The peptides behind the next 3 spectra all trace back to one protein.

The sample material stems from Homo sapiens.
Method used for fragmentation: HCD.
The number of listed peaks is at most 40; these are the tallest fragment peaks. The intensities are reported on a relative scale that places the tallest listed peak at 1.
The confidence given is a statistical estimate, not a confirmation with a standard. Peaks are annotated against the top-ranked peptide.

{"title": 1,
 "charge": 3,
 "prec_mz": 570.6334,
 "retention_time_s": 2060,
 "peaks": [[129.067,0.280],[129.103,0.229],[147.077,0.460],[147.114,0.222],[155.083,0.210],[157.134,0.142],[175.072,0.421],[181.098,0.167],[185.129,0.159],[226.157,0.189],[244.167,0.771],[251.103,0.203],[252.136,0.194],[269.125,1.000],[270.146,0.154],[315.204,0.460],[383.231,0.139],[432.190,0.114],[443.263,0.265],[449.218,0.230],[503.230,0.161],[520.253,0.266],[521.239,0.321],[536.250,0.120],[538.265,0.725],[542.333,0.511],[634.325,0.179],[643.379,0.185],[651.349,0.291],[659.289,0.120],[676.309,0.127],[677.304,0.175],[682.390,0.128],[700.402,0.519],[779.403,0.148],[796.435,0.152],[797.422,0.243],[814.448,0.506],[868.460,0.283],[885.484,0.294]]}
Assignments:
269.125 internal PGN
244.167 y2
538.265 internal PGNPTA
700.402 y7
542.333 y5
814.448 y8
147.077 a2
315.204 y3
175.072 b2
885.484 y9
868.460 y9-NH3
443.263 y4
797.422 y8-NH3
129.103 y1-H2O
147.114 y1
155.083 internal PG
252.136 internal PTA-H2O
226.157 y2-H2O
643.379 y6
185.129 internal AL
270.146 internal PTA
796.435 y8-H2O
157.134 internal AL-CO
383.231 internal PTAL
682.390 y7-H2O
ID: SSPGNPTALANGTVQAPK
Reliability: high, 99%

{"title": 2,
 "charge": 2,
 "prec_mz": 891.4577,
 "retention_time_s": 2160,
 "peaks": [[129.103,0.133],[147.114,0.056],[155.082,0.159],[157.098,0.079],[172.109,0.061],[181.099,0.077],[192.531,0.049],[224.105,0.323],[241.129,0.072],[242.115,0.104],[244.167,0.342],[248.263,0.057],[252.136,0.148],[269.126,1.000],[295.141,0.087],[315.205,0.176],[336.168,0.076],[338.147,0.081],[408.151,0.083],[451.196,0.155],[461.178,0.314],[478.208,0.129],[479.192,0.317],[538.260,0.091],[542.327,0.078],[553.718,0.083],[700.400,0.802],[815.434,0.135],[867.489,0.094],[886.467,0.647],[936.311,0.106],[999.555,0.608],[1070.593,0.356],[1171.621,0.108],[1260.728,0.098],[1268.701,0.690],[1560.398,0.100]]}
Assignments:
269.126 internal PGN
700.400 y7
1268.701 y13
886.467 y9
999.555 y10
1070.593 y11
244.167 y2
224.105 internal SPG-H2O
315.205 y3
155.082 internal PG
815.434 y8
129.103 y1-H2O
1171.621 y12
242.115 internal SPG
542.327 y5
147.114 y1
ID: ASSPGNPTALAN[Deamidated]GTVQAPK
Reliability: high, 99%

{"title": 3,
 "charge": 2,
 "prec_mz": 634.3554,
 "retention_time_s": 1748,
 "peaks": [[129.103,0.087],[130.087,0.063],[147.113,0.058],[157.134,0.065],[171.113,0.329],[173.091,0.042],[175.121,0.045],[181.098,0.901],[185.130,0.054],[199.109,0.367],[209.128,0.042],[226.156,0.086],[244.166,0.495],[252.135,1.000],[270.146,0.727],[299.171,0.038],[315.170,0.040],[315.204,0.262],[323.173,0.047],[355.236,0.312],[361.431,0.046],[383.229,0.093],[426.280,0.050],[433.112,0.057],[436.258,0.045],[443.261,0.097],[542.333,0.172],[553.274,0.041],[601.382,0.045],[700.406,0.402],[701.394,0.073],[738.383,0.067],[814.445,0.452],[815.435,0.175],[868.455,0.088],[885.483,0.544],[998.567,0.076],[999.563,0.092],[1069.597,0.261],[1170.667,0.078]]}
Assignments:
252.135 b3-H2O
181.098 b2-H2O
270.146 b3
885.483 y9
244.166 y2
814.445 y8
700.406 y7
199.109 b2
171.113 a2
355.236 a4
315.204 y3
1069.597 y11
542.333 y5
443.261 y4
383.229 b4
999.563 y10 iso1
868.455 y9-NH3
129.103 y1-H2O
226.156 y2-H2O
998.567 y10
157.134 internal AL-CO
130.087 y1-NH3
147.113 y1
185.130 internal AL
436.258 b5-H2O
173.091 internal TA
299.171 internal LAN
ID: PTALANGTVQAPK
Reliability: high, 99%

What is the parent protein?
Lysophospholipid acyltransferase LPCAT4 (LPCAT4, Q643R3).

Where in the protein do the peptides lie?
ASSPGNPTALANGTVQAPK (502-520), SSPGNPTALANGTVQAPK (503-520), PTALANGTVQAPK (508-520).

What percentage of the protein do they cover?
Together they cover 19 out of 524 residues (4%).